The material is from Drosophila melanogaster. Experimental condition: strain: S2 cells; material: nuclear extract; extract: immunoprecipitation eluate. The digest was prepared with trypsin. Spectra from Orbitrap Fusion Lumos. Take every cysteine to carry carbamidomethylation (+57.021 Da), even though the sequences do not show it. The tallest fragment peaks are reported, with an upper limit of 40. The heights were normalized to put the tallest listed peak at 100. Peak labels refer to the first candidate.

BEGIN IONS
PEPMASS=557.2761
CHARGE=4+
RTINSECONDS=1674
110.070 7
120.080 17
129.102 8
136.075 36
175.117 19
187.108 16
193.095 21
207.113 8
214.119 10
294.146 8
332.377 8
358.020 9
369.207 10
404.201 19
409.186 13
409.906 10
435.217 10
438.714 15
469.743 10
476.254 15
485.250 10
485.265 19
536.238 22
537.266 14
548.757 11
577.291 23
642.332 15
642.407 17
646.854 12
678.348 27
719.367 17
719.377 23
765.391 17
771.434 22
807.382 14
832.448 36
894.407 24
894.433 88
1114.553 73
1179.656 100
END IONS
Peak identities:
m/z 1179.656: y11
m/z 832.448: y8
m/z 577.291: y5
m/z 175.117: y1
m/z 485.265: y9(2+)
m/z 719.367: y7
m/z 214.119: b2
m/z 110.070: immonium H
Proposed sequence: VNATNM[+15.9949]GDDIPLHLAAAHGHR
Confidence in the match: fairly high, 90%
Theoretical neutral mass: 2225.0760 Da | Bonds covered: 7 of 20 | Source protein: Integrin-linked kinase (Ilk, Q9NHC7) | Protein's organism: Drosophila melanogaster | Order taken from the database: V1-N2, A3-I10, P11-L12, A17-H20